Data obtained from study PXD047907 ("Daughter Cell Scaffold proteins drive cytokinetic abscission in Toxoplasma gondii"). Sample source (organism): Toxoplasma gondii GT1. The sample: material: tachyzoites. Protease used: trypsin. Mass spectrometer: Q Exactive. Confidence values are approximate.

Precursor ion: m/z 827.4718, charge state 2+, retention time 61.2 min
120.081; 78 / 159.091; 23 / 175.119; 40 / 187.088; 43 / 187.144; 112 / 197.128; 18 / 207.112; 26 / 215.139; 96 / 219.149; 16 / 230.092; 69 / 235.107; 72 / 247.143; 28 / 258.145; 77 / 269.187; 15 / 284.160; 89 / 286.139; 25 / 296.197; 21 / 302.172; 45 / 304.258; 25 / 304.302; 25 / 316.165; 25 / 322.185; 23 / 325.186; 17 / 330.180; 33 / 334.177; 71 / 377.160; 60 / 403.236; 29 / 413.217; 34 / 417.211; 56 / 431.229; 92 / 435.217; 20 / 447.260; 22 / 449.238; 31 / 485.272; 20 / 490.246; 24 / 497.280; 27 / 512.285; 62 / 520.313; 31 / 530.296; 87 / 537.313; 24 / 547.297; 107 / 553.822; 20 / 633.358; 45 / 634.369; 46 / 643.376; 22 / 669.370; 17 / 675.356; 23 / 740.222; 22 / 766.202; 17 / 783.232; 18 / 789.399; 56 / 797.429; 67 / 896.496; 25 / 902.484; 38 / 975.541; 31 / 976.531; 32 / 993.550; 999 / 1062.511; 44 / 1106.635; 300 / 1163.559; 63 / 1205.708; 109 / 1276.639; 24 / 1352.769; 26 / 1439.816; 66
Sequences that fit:
1. TLSFVLPVGAFSLFR (prob. 0.99)
Modified residues: none; Error: +0.0 ppm; Protein's organism: Toxoplasma gondii; Observed mass: 1652.929 Da
Marked peaks:
immonium F	120.081
y1	175.119
a2	187.144
b2-H2O	197.128
SF-CO internal	207.112
b2	215.139
FV-CO internal	219.149
SF internal	235.107
FV internal	247.143
b3-H2O	284.160
b3	302.172
SFV-H2O internal	316.165
y2	322.185
PVGA internal	325.186
SFV internal	334.177
b4-H2O	431.229
LSFV internal	447.260
b4	449.238
y9++	497.280
b5-H2O	530.296
y10++	553.822
b6-H2O	643.376
y5	669.370
y7	797.429
y8	896.496
y9-H2O	975.541
y9-NH3	976.531
y9	993.550
y10	1106.635
y11	1205.708
y12	1352.769
y13	1439.816